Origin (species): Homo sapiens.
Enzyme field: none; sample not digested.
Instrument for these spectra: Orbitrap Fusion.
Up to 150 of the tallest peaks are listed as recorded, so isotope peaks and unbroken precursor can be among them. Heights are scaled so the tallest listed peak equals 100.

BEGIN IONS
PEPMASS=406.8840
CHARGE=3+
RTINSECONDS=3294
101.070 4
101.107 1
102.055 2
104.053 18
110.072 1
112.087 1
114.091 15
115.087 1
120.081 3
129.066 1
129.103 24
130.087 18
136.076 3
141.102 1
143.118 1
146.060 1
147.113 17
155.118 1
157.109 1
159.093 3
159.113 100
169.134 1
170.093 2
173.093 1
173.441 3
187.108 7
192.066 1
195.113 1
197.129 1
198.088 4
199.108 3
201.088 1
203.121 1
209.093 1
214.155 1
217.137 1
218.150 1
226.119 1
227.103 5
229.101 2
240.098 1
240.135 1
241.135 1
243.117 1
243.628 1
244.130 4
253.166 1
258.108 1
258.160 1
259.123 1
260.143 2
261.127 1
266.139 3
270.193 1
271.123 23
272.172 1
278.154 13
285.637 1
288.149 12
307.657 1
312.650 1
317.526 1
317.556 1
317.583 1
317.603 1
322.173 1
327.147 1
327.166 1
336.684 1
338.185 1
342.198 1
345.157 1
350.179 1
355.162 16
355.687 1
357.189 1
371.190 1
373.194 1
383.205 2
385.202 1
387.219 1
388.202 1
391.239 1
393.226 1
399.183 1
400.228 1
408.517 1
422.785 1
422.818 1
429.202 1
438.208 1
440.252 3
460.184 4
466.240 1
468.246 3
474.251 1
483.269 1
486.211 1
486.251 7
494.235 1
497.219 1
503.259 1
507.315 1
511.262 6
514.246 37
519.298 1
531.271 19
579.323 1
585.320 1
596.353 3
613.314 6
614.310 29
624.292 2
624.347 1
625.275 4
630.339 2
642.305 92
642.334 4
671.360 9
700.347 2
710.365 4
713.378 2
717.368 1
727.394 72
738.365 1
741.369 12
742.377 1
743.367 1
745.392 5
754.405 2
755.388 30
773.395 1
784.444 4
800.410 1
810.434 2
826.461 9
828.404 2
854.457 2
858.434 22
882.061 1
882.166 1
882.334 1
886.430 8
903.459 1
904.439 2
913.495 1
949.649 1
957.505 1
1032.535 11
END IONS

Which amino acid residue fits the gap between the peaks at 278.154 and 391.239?
The peaks are 113.085 apart, matching leucine or isoleucine (L/I) with residue mass 113.084.

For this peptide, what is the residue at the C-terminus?
K (lysine).

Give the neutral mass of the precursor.
1217.630 Da = 3 × (m/z − 1.00728).

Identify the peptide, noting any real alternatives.
SVMRPEQIMK
Match confidence: 0.99

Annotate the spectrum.
  159.113 a2
  514.246 int MRPE
  129.103 y1-H2O
  104.053 M immonium
  130.087 y1-NH3
  147.113 y1
  355.162 int PEQ
  278.154 y2
  1032.535 y8
  187.108 b2
  511.262 int RPEQ
  745.392 y6
  101.070 Q immonium
  468.246 int PEQI
  828.404 b7
  700.347 b6
  383.205 int RPE
  260.143 y2-H2O
  102.055 E immonium
  387.219 int VMR
  391.239 y3
  800.410 a7
  385.202 int MRP
  101.107 K immonium
  519.298 y4
  112.087 R-NH3 immonium
  261.127 y2-NH3
  474.251 b4
  373.194 int QIM